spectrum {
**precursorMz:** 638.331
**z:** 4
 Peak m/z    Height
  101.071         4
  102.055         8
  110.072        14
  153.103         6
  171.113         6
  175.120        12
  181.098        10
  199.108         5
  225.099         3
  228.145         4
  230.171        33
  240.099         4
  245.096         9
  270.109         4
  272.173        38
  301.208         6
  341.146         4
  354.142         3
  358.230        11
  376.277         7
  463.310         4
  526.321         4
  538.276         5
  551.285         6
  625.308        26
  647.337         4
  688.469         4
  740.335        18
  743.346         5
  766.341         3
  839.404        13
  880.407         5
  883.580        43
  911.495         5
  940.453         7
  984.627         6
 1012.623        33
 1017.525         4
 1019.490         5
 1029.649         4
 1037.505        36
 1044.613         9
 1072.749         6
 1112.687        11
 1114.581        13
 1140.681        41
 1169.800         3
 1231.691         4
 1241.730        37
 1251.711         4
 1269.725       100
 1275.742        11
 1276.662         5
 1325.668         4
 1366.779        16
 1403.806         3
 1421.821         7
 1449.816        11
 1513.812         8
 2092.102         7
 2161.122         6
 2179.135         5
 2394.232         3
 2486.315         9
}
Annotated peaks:
175.120	y1 +R
272.173	y2 +P
538.276	y4 +HE
625.308	y5 +S
740.335	y6 +D
839.404	y7 +V
940.453	y8 +T
1037.505	y9 +P
301.208	b1 +[TMT6plex]-A
358.230	b2 +G
526.321	b4 +PA
883.580	b5 +K[TMT6plex]
1012.623	b6 +E
1140.681	b7 +Q
1269.725	b8 +E
1366.779	b9 +P
1513.812	b10 +M[Oxidation]
1019.490	y9-H2O
1251.711	b8-H2O
1449.816	b10-CH4SO
984.627	a6
1112.687	a7
1241.730	a8
171.113	int. PT-CO
181.098	int. PT-H2O
199.108	int. PT
225.099	int. SH
245.096	int. PM[Oxidation]
354.142	int. SHE
101.071	immonium Q
102.055	immonium E
110.072	immonium H
230.171	whole tag
Peptide matches:
  [TMT6plex]-AGPAK[TMT6plex]EQEPM[Oxidation]PTVDSHEPR - secure, 99%
Modifications: a TMT 6/10/11-plex tag on the N-terminus, a TMT 6/10/11-plex tag on K5 and oxidation on M10; Formula: C103[13C]8H178N28[15N]2O36S; Monoisotopic mass: 2549.2950 Da; Cleavages seen: 16 of 18; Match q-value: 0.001; From protein: Jupiter microtubule associated homolog 2 (JPT2, Q9H910); Species: Homo sapiens; Observed mass: 2549.295 Da; Stretches of unproven order: P3-A4, H16-E17

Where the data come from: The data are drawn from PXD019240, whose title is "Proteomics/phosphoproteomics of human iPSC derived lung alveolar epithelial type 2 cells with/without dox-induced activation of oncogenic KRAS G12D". Sample species: Homo sapiens. Experimental condition: strain: iPSC line with NKX2-1 GFP and SFTPC tdTomato reporters; material: iPSC-derived alveolar epithelial type 2 cells; genotype: doxycycline-inducible KRAS G12D in AAVS1; extract: whole proteome; tmt mix: doxycycline vs vehicle. Proteins were proteolysed with trypsin. Instrument = Q Exactive HF-X. Multiply charged fragments may be listed at their singly charged m/z, since the data were charge-deconvoluted.